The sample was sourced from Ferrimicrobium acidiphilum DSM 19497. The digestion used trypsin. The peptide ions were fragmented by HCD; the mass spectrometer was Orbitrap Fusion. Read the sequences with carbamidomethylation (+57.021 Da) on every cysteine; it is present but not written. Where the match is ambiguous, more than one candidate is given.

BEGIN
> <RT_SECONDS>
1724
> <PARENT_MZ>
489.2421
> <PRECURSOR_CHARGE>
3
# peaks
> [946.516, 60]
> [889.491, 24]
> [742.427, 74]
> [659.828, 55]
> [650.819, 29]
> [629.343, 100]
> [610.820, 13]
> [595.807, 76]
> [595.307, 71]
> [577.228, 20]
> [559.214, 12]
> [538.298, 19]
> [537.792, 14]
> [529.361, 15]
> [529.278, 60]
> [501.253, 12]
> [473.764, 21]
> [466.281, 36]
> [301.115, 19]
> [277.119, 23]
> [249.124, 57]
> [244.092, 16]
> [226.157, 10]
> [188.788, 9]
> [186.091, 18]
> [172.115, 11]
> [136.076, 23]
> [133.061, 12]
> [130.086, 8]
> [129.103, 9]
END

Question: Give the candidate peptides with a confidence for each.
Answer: FEDQGFLYYRK (confident)

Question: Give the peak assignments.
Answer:
129.103 y1-H2O
130.086 y1-NH3
136.076 Imm-Y
244.092 internal DQ
249.124 a2
277.119 b2
301.115 internal DQG
466.281 y3
473.764 y7^2+
529.278 y8-NH3^2+
537.792 y8^2+
538.298 y8^2+ isotope
559.214 b5-H2O
577.228 b5
595.307 y9^2+
595.807 y9^2+ isotope
629.343 y4
650.819 y10-H2O^2+
659.828 y10^2+
742.427 y5
889.491 y6
946.516 y7

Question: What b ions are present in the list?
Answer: b2 and b5.

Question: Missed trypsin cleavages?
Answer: Yes, 1: after R10.

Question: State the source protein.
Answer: Putative ABC transporter-binding protein (FEAC_27220, A0A0D8FQH5), residues 162 to 172.